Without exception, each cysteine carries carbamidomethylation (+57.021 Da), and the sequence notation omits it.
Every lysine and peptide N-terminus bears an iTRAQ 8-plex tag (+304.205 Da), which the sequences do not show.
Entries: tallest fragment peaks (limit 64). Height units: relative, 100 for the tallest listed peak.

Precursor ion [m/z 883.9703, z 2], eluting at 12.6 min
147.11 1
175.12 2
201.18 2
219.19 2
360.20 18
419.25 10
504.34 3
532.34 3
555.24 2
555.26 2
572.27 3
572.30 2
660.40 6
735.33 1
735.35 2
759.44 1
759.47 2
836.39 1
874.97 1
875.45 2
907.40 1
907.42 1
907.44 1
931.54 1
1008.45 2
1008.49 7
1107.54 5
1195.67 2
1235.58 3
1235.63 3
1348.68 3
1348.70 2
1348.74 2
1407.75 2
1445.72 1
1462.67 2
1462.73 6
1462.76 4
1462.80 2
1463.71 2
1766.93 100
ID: NLQVTATYPDGQR
Posterior probability: 99%
Also possible: none found
Formula: C69[13C]7H123N22[15N]O25 | Calculated mass: 1765.9266 Da | Precursor error: -0.3 ppm | Matched intensity: 82% | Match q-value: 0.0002 | Neutral mass: 1765.926 Da | Order not fixed by the main ion series: P9-D10, G11-Q12
Annotated peaks:
147.11 1 ?
175.12 2 y1
201.18 2 ?
219.19 2 ?
360.20 18 y3
419.25 10 b1
504.34 3 a2
532.34 3 b2
555.24 2 ?
555.26 2 y5-NH3
572.27 3 y5
572.30 2 ?
660.40 6 b3
735.33 1 ?
735.35 2 y6
759.44 1 ?
759.47 2 b4
836.39 1 y7
874.97 1 precursor-H2O(2+)
875.45 2 precursor-NH3(2+)
907.40 1 ?
907.42 1 y8
907.44 1 ?
931.54 1 b6
1008.45 2 ?
1008.49 7 y9
1107.54 5 y10
1195.67 2 b8
1235.58 3 y11
1235.63 3 ?
1348.68 3 y12
1348.70 2 ?
1348.74 2 ?
1407.75 2 b10
1445.72 1 ?
1462.67 2 ?
1462.73 6 ?
1462.76 4 ?
1462.80 2 ?
1463.71 2 ?
1766.93 100 precursor

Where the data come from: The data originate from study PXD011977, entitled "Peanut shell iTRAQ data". Organism: Arachis hypogaea. Sample conditions: run type: fraction series; material: shell; extract: high-pH reversed-phase peptide fraction; itraq channels: mixed treatment conditions. Digestion: trypsin. What were the spectra measured on? TripleTOF 5600.